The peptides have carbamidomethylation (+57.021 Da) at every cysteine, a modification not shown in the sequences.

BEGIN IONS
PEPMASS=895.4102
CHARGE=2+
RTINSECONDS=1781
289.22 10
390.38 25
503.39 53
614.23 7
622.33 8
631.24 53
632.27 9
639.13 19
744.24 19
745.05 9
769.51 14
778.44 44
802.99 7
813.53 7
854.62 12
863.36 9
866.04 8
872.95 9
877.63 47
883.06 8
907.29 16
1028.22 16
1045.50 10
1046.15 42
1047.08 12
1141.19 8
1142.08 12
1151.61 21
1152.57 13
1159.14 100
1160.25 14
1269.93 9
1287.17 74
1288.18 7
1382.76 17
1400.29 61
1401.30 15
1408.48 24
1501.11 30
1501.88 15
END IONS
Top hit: AYM[Oxidation]QEDEYLQLTNR (very strong)
PTMs: oxidation on M3
Error: +3.9 ppm
Protein's organism: Trichococcus patagoniensis
Precursor neutral mass: 1788.806 Da
Order not shown by the fragments: A1-Y2, Q4-E5, D6-E7, N13-R14
Peak annotations:
  289.22 y2
  503.39 y4
  631.24 y5
  744.24 y6
  907.29 y7
  1151.61 y9
  1408.48 y11
  778.44 y12^2
  639.13 b5
  883.06 b7
  1046.15 b8
  1159.14 b9
  1287.17 b10
  1400.29 b11
  614.23 y5-NH3
  622.33 b5-NH3
  866.04 b7-NH3
  1028.22 b8-H2O
  1141.19 b9-H2O
  632.27 y5+i
  745.05 y6+i
  1047.08 b8+i
  1152.57 y9+i
  1160.25 b9+i
  1288.18 b10+i
  1401.30 b11+i

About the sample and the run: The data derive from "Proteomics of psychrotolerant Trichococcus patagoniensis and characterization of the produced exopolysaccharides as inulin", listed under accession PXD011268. Sample source (organism): Trichococcus patagoniensis. Sample details: strain: DSM 18806T; material: cells; treatment: growth at 30 °C; extract: French press lysate, in-gel tryptic digest; fraction: gel slice d. Proteolytic enzyme: trypsin. Fragmentation: CID; instrument: LTQ Orbitrap. Fragment m/z values are accurate only to about 0.5.